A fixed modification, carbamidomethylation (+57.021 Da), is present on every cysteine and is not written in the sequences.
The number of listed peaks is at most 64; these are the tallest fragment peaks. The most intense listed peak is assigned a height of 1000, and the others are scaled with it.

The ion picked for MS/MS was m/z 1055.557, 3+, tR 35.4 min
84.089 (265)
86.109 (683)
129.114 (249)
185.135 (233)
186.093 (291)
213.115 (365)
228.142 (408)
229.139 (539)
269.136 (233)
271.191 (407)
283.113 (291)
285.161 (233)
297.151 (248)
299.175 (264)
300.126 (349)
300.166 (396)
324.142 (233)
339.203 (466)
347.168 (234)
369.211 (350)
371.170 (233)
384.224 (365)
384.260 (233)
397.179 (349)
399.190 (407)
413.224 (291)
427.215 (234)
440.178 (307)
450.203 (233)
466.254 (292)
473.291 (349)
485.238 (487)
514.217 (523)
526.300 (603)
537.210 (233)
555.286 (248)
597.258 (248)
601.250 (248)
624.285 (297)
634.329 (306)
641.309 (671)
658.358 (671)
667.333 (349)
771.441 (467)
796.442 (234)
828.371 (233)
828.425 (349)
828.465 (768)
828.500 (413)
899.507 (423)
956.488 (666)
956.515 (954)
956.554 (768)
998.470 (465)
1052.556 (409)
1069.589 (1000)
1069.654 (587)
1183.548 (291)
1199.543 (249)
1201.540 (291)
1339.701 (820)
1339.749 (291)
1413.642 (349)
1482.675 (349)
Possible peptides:
- DALNASSLKPSDVDSVILGNVLGAGLGQNIAR, fairly confident
PTMs: none
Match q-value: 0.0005
Neutral mass: 3163.649 Da
Explained peaks: 129.114 is imm. R; 384.224 is internal-LGNV; 397.179 is b4-NH3; 473.291 is y4; 485.238 is b5; 514.217 is internal-PSDVD; 641.309 is b13-NH3 2+; 658.358 is y6; 771.441 is y7; 828.465 is y8; 899.507 is y9; 956.515 is y10; 1339.749 is y14

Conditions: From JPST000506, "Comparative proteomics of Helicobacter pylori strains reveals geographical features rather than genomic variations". Conditions of this sample: organism: Helicobacter pylori. The protease here was trypsin.